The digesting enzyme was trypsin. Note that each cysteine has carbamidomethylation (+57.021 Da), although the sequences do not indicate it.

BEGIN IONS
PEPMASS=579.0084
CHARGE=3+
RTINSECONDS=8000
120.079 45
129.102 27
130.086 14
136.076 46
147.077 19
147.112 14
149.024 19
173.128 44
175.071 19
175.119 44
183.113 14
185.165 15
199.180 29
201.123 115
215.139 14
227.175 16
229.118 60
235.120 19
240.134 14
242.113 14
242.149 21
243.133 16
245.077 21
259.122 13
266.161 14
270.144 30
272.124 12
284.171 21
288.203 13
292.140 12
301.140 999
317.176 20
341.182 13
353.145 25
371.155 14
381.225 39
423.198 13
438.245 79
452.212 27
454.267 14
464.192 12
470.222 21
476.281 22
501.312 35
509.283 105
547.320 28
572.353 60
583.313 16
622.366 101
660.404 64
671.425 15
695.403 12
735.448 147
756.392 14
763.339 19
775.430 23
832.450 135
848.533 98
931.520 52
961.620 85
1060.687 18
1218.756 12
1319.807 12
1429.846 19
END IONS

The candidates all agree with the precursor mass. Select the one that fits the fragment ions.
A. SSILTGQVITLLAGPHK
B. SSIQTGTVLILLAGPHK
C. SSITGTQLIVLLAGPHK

Final answer: B, SSIQTGTVLILLAGPHK. Ion matches (b and y): 8 for A, 14 for B and 9 for C.

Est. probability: 0.99
Interpreted peaks:
  129.10 y1-H2O
  130.09 y1-NH3
  147.08 a2
  147.11 y1
  175.07 b2
  242.15 internal LAG
  266.16 y2-H2O
  270.14 b3-H2O
  284.17 y2
  292.14 internal GPH
  381.23 y3
  438.25 y4
  509.28 y5
  622.37 y6
  660.40 y13(2+)
  735.45 y7
  756.39 b8-H2O
  848.53 y8
  961.62 y9
  1060.69 y10
  1218.76 y12
  1319.81 y13
  1429.85 y14-H2O